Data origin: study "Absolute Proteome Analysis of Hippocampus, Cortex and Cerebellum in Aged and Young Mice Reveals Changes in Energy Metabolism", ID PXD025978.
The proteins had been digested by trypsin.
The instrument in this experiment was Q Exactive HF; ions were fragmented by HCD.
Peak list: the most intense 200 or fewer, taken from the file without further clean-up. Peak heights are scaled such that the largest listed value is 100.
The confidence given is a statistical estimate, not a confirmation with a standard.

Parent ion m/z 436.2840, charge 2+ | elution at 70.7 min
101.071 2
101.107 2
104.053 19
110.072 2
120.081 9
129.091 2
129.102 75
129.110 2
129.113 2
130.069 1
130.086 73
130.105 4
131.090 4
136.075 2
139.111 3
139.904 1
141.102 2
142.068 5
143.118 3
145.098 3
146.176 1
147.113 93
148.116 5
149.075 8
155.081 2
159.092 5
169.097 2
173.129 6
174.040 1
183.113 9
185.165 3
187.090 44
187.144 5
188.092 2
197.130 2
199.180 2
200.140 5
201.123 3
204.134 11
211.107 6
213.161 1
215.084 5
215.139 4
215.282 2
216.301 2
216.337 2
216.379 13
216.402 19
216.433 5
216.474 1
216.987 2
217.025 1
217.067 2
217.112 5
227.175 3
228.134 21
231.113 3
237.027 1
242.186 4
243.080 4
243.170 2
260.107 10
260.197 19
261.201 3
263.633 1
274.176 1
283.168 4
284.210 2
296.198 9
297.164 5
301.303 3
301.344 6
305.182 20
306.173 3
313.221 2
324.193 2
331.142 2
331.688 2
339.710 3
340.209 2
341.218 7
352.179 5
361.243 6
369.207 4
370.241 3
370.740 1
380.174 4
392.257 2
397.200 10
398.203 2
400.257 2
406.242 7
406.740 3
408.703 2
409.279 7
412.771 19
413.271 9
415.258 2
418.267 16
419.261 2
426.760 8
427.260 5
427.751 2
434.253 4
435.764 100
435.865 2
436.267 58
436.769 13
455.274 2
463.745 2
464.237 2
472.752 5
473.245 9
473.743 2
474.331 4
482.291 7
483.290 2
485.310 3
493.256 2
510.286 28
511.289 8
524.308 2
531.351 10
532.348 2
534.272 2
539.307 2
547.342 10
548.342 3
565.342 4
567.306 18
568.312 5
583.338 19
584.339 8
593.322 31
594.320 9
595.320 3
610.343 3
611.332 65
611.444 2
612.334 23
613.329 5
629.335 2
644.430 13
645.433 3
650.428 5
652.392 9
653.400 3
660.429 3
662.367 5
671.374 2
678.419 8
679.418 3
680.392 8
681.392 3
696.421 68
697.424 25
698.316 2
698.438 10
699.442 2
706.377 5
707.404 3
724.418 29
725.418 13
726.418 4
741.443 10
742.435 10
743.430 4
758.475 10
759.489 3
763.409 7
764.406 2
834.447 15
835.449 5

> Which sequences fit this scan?
1. LNLLITGK [0.99]

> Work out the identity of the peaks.
147.113 y1
204.134 y2
305.182 y3
418.267 y4
531.351 y5
644.430 y6
758.475 y7
228.134 b2
341.218 b3
129.102 y1-H2O
130.086 y1-NH3
400.257 y4-H2O
201.123 y4-NH3 2+
741.443 y7-NH3
211.107 b2-NH3
324.193 b3-NH3
650.428 b6-H2O
200.140 a2
313.221 a3
101.107 immonium K
131.090 y1-NH3 iso1
148.116 y1 iso1
645.433 y6 iso1

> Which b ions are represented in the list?
b2 and b3.